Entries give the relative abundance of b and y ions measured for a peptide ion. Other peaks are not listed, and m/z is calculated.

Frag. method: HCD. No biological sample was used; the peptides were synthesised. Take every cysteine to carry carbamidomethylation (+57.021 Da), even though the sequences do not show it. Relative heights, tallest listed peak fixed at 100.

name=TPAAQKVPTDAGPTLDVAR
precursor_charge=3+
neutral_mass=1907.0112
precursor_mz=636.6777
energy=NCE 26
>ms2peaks
175.119 4 [y1], 199.108 30 [b2], 270.145 20 [b3], 341.182 11 [b4], 345.224 14 [y3], 348.706 4 [b7^2], 386.222 100 [y7^2], 397.232 6 [b8^2]
414.732 21 [y8^2], 447.756 10 [b9^2], 450.251 6 [y9^2], 460.251 21 [y4], 469.241 13 [b5], 505.269 23 [b10^2], 507.764 4 [y10^2], 540.788 28 [b11^2]
569.299 38 [b12^2], 573.336 21 [y5], 597.336 20 [b6], 606.815 58 [y12^2], 617.825 6 [b13^2], 656.349 8 [y13^2], 668.349 4 [b14^2], 674.383 23 [y6]
696.404 34 [b7], 720.396 14 [y14^2], 771.436 80 [y7], 782.404 7 [b16^2], 784.426 20 [y15^2], 819.944 30 [y16^2], 828.457 63 [y8], 855.463 56 [y17^2]
894.504 4 [b9], 899.495 27 [y9], 903.989 8 [y18^2], 1009.531 6 [b10], 1014.521 14 [y10], 1080.568 13 [b11], 1115.569 7 [y11], 1137.590 25 [b12]
1212.622 38 [y12], 1311.690 4 [y13]

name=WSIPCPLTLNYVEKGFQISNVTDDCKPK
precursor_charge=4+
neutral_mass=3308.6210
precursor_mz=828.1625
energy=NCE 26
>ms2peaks
147.113 2 [y1], 244.166 9 [y2], 274.119 36 [b2], 387.203 7 [b3], 432.200 5 [y7^2], 481.734 4 [y8^2], 532.291 7 [y4], 538.756 2 [y9^2]
582.272 5 [y10^2], 644.286 4 [b5], 647.318 7 [y5], 655.663 2 [y17^3], 702.843 2 [y12^2], 762.345 11 [y6], 776.377 4 [y13^2], 804.888 2 [y14^2]
819.409 13 [y21^3], 863.393 25 [y7], 868.935 4 [y15^2], 889.455 27 [y23^3], 933.457 9 [y16^2], 942.798 9 [y24^3], 955.471 4 [b8], 962.461 5 [y8]
975.149 100 [y25^3], 982.991 11 [y17^2], 1012.844 13 [y26^3], 1017.511 4 [b17^2], 1064.523 7 [y18^2], 1068.555 4 [b9], 1076.504 5 [y9], 1121.544 11 [y19^2]
1163.536 7 [y10], 1178.086 4 [y20^2], 1228.610 7 [y21^2], 1276.620 4 [y11], 1333.678 42 [y23^2]

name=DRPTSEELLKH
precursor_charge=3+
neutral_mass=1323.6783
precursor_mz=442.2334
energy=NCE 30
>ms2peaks
156.077 100 [y1], 199.132 4 [y3^2], 255.674 22 [y4^2], 272.135 21 [b2], 284.172 29 [y2], 320.195 12 [y5^2], 343.659 3 [b6^2], 369.188 2 [b3]
384.716 4 [y6^2], 397.256 42 [y3], 408.180 5 [b7^2], 428.232 4 [y7^2], 470.236 33 [b4], 510.340 36 [y4], 527.282 5 [y9^2], 557.268 52 [b5]
605.333 1 [y10^2], 639.382 19 [y5], 686.310 67 [b6], 768.425 5 [y6], 815.353 51 [b7], 855.457 2 [y7], 928.437 7 [b8], 1041.521 4 [b9]

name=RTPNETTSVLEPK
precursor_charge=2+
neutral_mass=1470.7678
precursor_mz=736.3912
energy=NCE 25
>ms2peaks
147.113 2 [y1], 244.166 100 [y2], 258.156 1 [b2], 373.208 6 [y3], 486.292 6 [y4], 550.291 5 [b10^2], 598.294 2 [b5], 614.812 4 [b11^2]
874.488 2 [y8], 887.422 2 [b8], 986.490 12 [b9], 1099.574 15 [b10], 1228.617 93 [b11]

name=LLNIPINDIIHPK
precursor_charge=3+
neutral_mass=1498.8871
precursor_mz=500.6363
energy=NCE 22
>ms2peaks
227.175 28 [b2], 244.166 7 [y2], 341.218 17 [b3], 361.713 1 [y6^2], 381.224 3 [y3], 418.735 6 [y7^2], 454.302 12 [b4], 494.309 13 [y4]
523.803 100 [y9^2], 551.355 8 [b5], 580.345 14 [y10^2], 607.393 5 [y5], 637.367 58 [y11^2], 664.439 2 [b6], 693.909 18 [y12^2], 722.420 7 [y6]
836.462 12 [y7], 893.509 4 [b8], 949.547 1 [y8], 1046.599 19 [y9]

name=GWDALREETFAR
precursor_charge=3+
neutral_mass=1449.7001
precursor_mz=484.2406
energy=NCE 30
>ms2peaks
175.119 5 [y1], 244.108 14 [b2], 359.135 2 [b3], 393.224 1 [y3], 454.733 3 [y7^2], 494.272 3 [y4], 511.275 8 [y8^2], 546.793 26 [y9^2]
604.307 100 [y10^2], 623.315 1 [y5], 752.357 2 [y6]

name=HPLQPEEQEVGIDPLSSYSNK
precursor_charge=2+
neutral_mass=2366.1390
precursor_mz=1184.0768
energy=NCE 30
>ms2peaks
235.119 67 [b2], 261.156 8 [y2], 348.188 15 [y3], 476.262 26 [b4], 511.251 10 [y4], 598.283 13 [y5], 685.315 18 [y6], 831.400 5 [b7]
895.452 100 [y8], 946.450 10 [y17^2], 959.458 3 [b8], 1010.479 26 [y9], 1088.501 8 [b9], 1115.547 21 [y20^2], 1123.563 5 [y10], 1180.584 23 [y11]
1187.569 13 [b10], 1279.653 8 [y12], 1357.675 10 [b12], 1408.695 3 [y13], 1472.702 21 [b13], 1665.797 3 [y15], 1891.892 8 [y17]

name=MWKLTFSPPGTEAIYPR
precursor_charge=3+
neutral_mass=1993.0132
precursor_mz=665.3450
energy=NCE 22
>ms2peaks
272.172 4 [y2], 318.127 7 [b2], 425.227 1 [y7^2], 435.235 10 [y3], 446.222 2 [b3], 447.731 2 [b7^2], 496.257 14 [b8^2], 502.264 3 [y9^2]
544.784 1 [b9^2], 548.319 8 [y4], 550.790 100 [y10^2], 559.306 3 [b4], 573.294 10 [b10^2], 594.306 14 [y11^2], 619.356 13 [y5], 623.818 3 [b11^2]
660.354 3 [b5], 667.841 3 [y12^2], 688.339 5 [b12^2], 723.858 6 [b13^2], 748.399 8 [y6], 774.906 4 [y14^2], 780.400 4 [b14^2], 807.422 6 [b6]
838.954 13 [y15^2], 849.446 3 [y7], 894.454 31 [b7], 906.468 6 [y8], 931.994 8 [y16^2], 1003.521 25 [y9], 1100.573 4 [y10]

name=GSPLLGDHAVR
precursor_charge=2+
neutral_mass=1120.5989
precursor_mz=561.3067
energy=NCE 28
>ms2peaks
145.061 2 [b2], 175.119 3 [y1], 242.114 4 [b3], 274.187 1 [y2], 345.224 2 [y3], 355.198 9 [b4], 384.212 7 [y7^2], 440.754 2 [y8^2]
468.282 7 [b5], 482.283 9 [y4], 489.280 100 [y9^2], 532.796 3 [y10^2], 597.310 4 [y5], 654.332 42 [y6], 767.416 29 [y7], 880.500 8 [y8]
947.495 1 [b10], 977.553 5 [y9]